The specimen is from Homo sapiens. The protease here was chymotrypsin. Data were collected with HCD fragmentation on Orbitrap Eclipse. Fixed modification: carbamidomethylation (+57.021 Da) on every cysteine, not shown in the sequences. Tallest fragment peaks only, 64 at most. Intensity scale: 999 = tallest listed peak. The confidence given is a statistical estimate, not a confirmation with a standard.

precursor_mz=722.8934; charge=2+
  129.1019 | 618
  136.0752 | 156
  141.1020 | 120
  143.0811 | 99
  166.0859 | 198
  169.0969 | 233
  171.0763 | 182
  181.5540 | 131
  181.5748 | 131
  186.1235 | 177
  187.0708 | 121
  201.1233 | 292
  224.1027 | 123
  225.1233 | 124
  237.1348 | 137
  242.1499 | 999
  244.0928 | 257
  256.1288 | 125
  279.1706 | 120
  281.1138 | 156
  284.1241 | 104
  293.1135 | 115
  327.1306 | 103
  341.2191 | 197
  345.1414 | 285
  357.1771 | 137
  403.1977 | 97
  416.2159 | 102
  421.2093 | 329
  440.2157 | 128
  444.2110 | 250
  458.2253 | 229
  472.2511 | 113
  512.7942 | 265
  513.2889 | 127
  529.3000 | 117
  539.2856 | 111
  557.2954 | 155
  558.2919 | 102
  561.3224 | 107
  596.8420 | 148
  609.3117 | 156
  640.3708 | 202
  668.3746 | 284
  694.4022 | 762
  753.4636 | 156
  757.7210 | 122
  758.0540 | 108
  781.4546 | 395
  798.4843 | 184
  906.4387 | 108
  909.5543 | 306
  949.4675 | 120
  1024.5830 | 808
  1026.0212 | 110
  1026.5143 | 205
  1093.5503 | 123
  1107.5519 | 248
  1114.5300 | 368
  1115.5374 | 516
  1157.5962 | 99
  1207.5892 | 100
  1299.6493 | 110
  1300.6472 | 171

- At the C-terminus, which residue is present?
  That is phenylalanine (F).

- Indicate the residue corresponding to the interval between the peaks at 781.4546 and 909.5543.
  That is a gap of 128.0997, so it matches lysine (K) (residue mass 128.0950).

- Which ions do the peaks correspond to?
  166.0859 y1 +F, 421.2093 y4 +PAS, 472.2511 b4, 668.3746 b6 +PV, 781.4546 b7 +L, 909.5543 b8 +K, 1024.5830 b9 +D, 512.7942 b9^2+, 561.3224 b10^2+ +P, 596.8420 b11^2+ +A, 403.1977 y4-H2O, 753.4636 a7, 256.1288 int PAS, 284.1241 int DPA

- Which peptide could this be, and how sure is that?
  RDISPVLKDPASF 0.99

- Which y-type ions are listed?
  y1 and y4.